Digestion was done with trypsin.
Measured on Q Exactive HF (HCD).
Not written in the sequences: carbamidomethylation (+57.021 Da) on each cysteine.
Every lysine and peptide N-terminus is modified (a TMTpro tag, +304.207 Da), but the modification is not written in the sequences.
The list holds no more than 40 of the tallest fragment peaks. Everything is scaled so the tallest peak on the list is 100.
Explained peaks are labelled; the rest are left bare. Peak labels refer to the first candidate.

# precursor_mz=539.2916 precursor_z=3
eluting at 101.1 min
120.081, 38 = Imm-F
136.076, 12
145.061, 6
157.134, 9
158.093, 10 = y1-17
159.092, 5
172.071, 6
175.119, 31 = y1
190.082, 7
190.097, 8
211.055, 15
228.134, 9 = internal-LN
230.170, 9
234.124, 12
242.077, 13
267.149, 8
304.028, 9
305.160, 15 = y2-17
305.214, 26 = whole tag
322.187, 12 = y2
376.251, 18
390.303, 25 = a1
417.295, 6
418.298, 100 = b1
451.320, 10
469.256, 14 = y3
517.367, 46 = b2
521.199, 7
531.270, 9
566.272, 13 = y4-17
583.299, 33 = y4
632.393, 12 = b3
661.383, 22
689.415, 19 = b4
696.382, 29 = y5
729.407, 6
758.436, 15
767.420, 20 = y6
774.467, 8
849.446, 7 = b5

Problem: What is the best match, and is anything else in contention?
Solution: LVN(+0.98)GCALNFFR, 0.99

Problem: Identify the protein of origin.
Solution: NADH dehydrogenase [ubiquinone] 1 alpha subcomplex subunit 8 (Ndufa8, F7EXQ7), residues 113 to 123.

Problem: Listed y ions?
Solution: y1, y2, y3, y4, y5 and y6.

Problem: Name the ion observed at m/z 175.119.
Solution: m/z 175.119 = y1; the last residue (R), charge 1+.